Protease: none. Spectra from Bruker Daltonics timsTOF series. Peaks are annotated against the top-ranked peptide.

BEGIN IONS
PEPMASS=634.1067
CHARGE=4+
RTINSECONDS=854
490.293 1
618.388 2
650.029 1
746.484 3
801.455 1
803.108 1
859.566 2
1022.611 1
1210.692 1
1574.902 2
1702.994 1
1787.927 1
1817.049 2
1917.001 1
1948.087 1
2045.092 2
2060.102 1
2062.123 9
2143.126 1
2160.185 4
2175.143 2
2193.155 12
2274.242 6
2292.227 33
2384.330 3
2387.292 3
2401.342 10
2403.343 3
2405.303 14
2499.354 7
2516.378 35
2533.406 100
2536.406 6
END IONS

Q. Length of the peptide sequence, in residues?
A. A total of 21 residues.

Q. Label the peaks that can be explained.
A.
* 490.29 = y4
* 618.39 = y5
* 746.48 = y6
* 859.57 = y7
* 1574.90 = y13
* 1702.99 = y14
* 1817.05 = y15
* 1948.09 = y16
* 650.03 = y16(3+)
* 2062.12 = y17
* 2193.16 = y18
* 2292.23 = y19
* 2405.30 = y20
* 1787.93 = b15
* 2401.34 = b20
* 2045.09 = y17-NH3
* 2175.14 = y18-H2O
* 2387.29 = y20-H2O
* 2384.33 = b20-NH3
* 2533.41 = precursor

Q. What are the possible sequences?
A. KIVMNMNKSTRAHYLKKTKKN
Confidence in the match: 99%

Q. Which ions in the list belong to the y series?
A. y4, y5, y6, y7, y13, y14, y15, y16, y17, y18, y19 and y20.

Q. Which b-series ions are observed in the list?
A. b15 and b20.

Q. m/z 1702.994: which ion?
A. m/z 1702.994: y14, the last 14 residues (KSTRAHYLKKTKKN), charge 1+.